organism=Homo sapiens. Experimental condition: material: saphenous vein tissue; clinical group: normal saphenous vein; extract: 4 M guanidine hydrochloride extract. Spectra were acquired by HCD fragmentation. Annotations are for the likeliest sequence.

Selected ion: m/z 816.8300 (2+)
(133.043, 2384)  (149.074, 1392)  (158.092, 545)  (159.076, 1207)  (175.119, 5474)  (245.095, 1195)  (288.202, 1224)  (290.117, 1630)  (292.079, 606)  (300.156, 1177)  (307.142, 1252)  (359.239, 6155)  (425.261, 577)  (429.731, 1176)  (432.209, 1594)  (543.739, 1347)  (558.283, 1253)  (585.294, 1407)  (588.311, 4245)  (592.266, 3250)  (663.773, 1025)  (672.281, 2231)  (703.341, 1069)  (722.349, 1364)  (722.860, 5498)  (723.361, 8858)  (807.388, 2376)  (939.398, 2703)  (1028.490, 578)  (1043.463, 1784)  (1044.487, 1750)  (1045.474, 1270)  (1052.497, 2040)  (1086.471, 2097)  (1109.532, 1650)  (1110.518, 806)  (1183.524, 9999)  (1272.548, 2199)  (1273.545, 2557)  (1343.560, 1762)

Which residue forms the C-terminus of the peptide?
Arginine (R)

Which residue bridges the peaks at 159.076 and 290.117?
gap=131.041; residue=methionine (M); residue mass=131.040

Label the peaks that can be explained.
133.043 immonium C(cam); 158.092 y1-NH3; 159.076 b2; 175.119 y1; 288.202 y2; 290.117 b3; 292.079 internal MC(cam); 425.261 y3; 543.739 y8++; 585.294 y4; 592.266 y9++; 663.773 y10-NH3++; 672.281 y10++; 722.349 y5; 939.398 y7; 1086.471 y8; 1183.524 y9; 1343.560 y10

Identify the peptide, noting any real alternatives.
SAMC(cam)PFGC(cam)HC(cam)HLR
Conf.: probable

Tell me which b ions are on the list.
b2 and b3.

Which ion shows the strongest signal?
m/z 1183.524 is y9: the last 9 residues (PFGCHCHLR), charge 1+.